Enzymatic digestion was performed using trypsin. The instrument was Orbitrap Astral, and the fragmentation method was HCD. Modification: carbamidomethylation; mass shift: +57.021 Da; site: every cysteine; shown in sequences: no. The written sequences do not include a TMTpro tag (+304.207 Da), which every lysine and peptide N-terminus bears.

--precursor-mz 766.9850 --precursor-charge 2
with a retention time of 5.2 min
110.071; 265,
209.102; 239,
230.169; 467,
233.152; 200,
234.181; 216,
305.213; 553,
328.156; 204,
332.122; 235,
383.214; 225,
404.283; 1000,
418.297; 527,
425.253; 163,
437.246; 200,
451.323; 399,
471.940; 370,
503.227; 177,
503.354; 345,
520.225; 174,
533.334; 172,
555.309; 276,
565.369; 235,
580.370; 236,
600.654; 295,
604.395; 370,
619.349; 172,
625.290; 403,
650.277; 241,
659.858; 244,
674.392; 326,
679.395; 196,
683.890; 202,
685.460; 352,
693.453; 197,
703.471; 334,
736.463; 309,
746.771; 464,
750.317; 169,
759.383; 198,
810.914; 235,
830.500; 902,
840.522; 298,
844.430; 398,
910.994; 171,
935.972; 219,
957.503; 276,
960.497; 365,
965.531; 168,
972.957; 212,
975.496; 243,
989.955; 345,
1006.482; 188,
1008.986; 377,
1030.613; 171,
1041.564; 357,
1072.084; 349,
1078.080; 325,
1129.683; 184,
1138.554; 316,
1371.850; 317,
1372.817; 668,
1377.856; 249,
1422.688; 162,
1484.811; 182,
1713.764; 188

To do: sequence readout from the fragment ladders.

Precursor m/z 766.9850 at 2+ works out to 1531.955 Da neutral mass.

Reading from the C-terminal end, the y series starts at water plus a proton (19.018):
y1 451.323: +432.305 = K(+304.21)
y2 580.370: +129.047 = E
y3 693.453: +113.083 = L/I
y4 830.500: +137.047 = H
y6 1030.613: +200.113 = a gap that fits L/I + S, or T + V (order open)
y7 1129.683: +99.070 = V
Going from the last y ion to the whole peptide (MH+): 403.28 = V with the terminal +304.21

Series: b; read from: N-terminus; start: a proton (1.007):
b1 404.283: +403.276 = V with the terminal +304.21
b2 503.354: +99.071 = V
b3 604.395: +101.041 = T
b4 703.471: +99.076 = V
b5 840.522: +137.051 = H
From the end of the b ladder to the whole peptide (MH+, less water): 674.43 = a gap (residues unknown)

Spectrum assigned to VVTVHLEK (calc. 1531.958 Da). The ladders do not distinguish L from I.

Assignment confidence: 99%
Peak labels: y_1 451.323 | y_2 580.370 | y_3 693.453 | y_4 830.500 | y_6 1030.613 | y_7 1129.683 | b_1 404.283 | b_2 503.354 | b_3 604.395 | b_4 703.471 | b_5 840.522 | b_4-H2O 685.460 | imm H 110.071 | cleaved tag 305.213